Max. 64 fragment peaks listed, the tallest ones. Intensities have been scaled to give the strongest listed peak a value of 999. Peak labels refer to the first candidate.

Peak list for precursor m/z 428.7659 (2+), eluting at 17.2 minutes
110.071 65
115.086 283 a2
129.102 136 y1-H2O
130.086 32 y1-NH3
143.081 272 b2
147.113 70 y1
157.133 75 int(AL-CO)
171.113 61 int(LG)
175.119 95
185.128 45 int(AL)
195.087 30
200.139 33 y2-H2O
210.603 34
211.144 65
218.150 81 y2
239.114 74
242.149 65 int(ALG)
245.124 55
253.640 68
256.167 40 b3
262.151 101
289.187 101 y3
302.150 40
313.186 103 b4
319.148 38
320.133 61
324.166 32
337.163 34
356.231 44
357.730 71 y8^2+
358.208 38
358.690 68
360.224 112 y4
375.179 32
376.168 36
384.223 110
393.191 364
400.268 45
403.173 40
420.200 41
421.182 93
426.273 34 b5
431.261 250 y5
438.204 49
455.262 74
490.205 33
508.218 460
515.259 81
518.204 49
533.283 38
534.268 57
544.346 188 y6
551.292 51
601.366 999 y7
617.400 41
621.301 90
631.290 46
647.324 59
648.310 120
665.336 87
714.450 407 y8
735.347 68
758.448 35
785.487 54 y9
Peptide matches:
  AALGLAAAAK (secure, 99%)
PTMs: none; Theoretical neutral mass: 855.5178 Da; Cleavages seen: 9 of 9; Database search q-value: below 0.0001; Taxon: Akkermansia muciniphila; Residues whose order the peaks leave open: none
Likely co-fragmented peptide: QAHTLNIDMSR, 3+, precursor 429.22. Ions: y1 at 175.12 | y2 at 262.15 | b3 at 337.16 | y3 at 393.19 | y4 at 508.22 | b5 at 551.29 | y5 at 621.30 | b6 at 665.34 | y6 at 735.35

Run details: The sample comes from Akkermansia muciniphila ATCC BAA-835. The sample: strain: MucT (ATCC BAA-835); material: cells; medium: basal medium; treatment: vehicle control; time: 21 h. Cleavage enzyme: trypsin. Fragmentation was carried out by HCD, with Orbitrap Exploris 480 as the instrument.